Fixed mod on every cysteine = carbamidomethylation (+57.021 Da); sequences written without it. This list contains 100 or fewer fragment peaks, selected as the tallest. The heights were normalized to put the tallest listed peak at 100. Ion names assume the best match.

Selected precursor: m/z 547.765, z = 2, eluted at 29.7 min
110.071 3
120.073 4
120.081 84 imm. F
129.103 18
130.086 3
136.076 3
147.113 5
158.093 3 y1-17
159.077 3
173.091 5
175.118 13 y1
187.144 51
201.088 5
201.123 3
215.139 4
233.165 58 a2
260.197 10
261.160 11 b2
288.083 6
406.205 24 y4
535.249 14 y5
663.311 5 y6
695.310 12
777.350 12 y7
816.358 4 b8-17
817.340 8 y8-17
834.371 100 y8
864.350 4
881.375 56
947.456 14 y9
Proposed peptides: {"FLGNQEGSSR": "99%"}
PTMs: none; Chemical formula: C45H71N15O17; Matched intensity: 64%; Backbone bonds with an ion: 7 of 9; Protein: Peroxidase (A0A3Q7JDV8); Measured neutral mass: 1093.515 Da; Residues whose order the peaks leave open: G7-S9

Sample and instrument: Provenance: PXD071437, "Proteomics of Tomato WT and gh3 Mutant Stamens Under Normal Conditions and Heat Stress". Organism of origin: Solanum lycopersicum. Conditions of this sample: strain: Micro-Tom; material: stamens from 10 mm floral buds. The proteins had been digested by trypsin. These spectra were measured on Q Exactive.